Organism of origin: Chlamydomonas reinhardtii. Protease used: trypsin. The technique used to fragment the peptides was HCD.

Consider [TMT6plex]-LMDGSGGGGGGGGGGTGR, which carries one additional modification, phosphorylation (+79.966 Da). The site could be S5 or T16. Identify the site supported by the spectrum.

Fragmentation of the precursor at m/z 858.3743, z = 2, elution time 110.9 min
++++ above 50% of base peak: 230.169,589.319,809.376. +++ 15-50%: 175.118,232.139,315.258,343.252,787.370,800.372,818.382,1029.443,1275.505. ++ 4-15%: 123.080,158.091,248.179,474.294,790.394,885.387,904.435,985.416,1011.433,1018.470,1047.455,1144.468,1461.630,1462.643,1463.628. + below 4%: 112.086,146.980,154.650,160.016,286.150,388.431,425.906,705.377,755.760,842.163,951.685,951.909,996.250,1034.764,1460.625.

Agreement with b6 at 790.394, b8 at 904.435 and b10 at 1018.470 is found for T16 but not for S5. Site = T16; peptide = [TMT6plex]-LMDGSGGGGGGGGGGT[Phospho]GR.

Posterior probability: 99%
Matched peaks:
ion	m/z
p-H3PO4++	809.38
b3	589.32
cleaved tag	230.17
y15-H3PO4	1029.44
y2	232.14
b1	343.25
y1	175.12
a1	315.26
y17-H3PO4	1275.51
y1-NH3	158.09
b2	474.29
y16-H3PO4	1144.47
y13-H3PO4	885.39
b6	790.39
b8	904.44
b10	1018.47
imm(R-NH3)	112.09